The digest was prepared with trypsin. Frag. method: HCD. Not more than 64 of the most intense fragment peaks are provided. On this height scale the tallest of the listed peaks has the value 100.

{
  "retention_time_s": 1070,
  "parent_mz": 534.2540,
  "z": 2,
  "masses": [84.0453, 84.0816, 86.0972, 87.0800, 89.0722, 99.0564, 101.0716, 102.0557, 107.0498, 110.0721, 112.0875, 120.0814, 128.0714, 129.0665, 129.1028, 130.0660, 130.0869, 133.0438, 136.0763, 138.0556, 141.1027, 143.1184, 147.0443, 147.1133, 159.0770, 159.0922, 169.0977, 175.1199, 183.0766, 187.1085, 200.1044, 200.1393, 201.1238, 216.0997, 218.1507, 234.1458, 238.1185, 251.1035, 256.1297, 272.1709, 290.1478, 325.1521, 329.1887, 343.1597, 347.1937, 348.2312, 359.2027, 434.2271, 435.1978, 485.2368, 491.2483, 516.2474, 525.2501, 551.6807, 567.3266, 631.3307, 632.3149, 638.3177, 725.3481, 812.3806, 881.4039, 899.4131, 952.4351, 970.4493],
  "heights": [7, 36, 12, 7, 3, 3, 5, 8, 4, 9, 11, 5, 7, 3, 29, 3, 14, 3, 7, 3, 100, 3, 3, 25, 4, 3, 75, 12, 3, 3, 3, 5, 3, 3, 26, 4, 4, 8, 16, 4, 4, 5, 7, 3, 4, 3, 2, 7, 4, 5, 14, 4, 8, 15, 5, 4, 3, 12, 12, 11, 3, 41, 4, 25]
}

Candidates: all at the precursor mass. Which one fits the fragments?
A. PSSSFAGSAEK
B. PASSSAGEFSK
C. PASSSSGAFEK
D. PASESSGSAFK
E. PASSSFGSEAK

Candidate E. Matched b and y fragment ions: 5 for A, 10 for B, 9 for C, 6 for D and 13 for E.

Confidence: very strong, 99%
Fragment annotation: immonium E-H2O 84.0453, immonium K-NH3 84.0816, immonium E 102.0557, immonium F 120.0814, y1-H2O 129.1028, y1-NH3 130.0869, a2 141.1027, y1 147.1133, int(AS) 159.0770, b2 169.0977, y2-H2O 200.1393, y2-NH3 201.1238, y2 218.1507, b3-H2O 238.1185, b3 256.1297, b4-H2O 325.1521, b4 343.1597, y3 347.1937, y4 434.2271, y5 491.2483, p-H2O++ 525.2501, y6 638.3177, y7 725.3481, y8 812.3806, y9-H2O 881.4039, y9 899.4131, y10-H2O 952.4351, y10 970.4493